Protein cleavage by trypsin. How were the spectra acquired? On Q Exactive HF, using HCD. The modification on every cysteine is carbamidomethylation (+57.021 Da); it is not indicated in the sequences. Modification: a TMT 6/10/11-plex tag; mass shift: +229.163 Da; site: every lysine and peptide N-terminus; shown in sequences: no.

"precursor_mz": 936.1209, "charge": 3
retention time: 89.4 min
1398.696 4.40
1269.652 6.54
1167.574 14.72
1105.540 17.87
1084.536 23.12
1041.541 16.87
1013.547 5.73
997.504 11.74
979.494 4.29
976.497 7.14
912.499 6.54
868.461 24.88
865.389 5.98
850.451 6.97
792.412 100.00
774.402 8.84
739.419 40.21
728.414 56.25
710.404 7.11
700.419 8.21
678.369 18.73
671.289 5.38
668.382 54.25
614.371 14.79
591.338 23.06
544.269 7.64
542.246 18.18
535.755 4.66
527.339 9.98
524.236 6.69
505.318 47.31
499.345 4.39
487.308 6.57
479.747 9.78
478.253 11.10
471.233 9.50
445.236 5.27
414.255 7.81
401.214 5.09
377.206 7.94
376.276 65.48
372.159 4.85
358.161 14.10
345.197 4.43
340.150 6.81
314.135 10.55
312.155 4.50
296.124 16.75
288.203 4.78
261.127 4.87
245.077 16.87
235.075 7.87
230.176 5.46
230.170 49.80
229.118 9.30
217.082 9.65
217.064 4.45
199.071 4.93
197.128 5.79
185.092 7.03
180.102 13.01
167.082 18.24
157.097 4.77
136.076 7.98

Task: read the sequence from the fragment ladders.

The precursor is at m/z 936.1209, its charge is 3+, and its neutral mass is 2805.341 Da.

The y series goes from the C-terminus, and its starting value is water plus a proton (19.018):
y1 376.276: +357.258 = K(+229.16)
y2 505.318: +129.042 = E
y3 668.382: +163.064 = Y
y4 739.419: +71.037 = A
y5 868.461: +129.042 = E
y6 997.504: +129.043 = E
y7 1084.536: +87.032 = S
From the last y ion to the intact peptide (MH+): 1721.81 = a gap, left open

The b ladder begins at 1.007 (a proton) and is read from the N-terminus:
b1 377.206: +376.199 = M(+15.99) with the terminal +229.16
b2 478.253: +101.047 = T
b3 591.338: +113.085 = L/I
b4 678.369: +87.031 = S
b5 792.412: +114.043 = N
b7 976.497: +184.085 = a mass that would fit P + S
b8 1105.540: +129.043 = E

Between the cleavages of b 1105.540 and y 1084.536, by the precursor mass: 617.28 = a gap, left open

Reading, N- to C-terminus: M(ox)TLSN<184.085>E<617.28>SEEAYEK (unresolved stretches are given as masses). L = Leu or Ile.

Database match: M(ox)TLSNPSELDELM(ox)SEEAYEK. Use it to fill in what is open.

PS accounts for the 184.085 gap (calc. 184.085).
LDELM(ox) accounts for the 617.28 gap (calc. 617.273).
Peptide mass: 2805.334 Da (calculated).

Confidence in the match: 0.99
Matched peaks: [(136.076, "imm(Y)"), (157.097, "int(PS-CO)"), (167.082, "int(PS-H2O)"), (185.092, "int(PS)"), (199.071, "int(SE-H2O)"), (217.064, "int(M(ox)S-H2O)"), (217.082, "int(SE)"), (229.118, "int(LD)"), (230.170, "tag ion"), (235.075, "int(M(ox)S)"), (245.077, "int(DE)"), (261.127, "int(LM(ox))"), (296.124, "int(PSE-H2O)"), (314.135, "int(PSE)"), (340.150, "int(ELD-H2O)"), (358.161, "int(ELD)"), (376.276, "y1"), (377.206, "b1"), (414.255, "b2-CH4SO"), (478.253, "b2"), (487.308, "y2-H2O"), (505.318, "y2"), (527.339, "b3-CH4SO"), (542.246, "int(PSELD)"), (591.338, "b3"), (614.371, "b4-CH4SO"), (668.382, "y3"), (671.289, "int(PSELDE)"), (678.369, "b4"), (728.414, "b5-CH4SO"), (739.419, "y4"), (774.402, "b5-H2O"), (792.412, "b5"), (850.451, "y5-H2O"), (868.461, "y5"), (912.499, "b7-CH4SO"), (976.497, "b7"), (979.494, "y6-H2O"), (997.504, "y6"), (1041.541, "b8-CH4SO"), (1084.536, "y7"), (1105.540, "b8"), (1167.574, "y8-CH4SO"), (1269.652, "b10-CH4SO"), (1398.696, "b11-CH4SO")]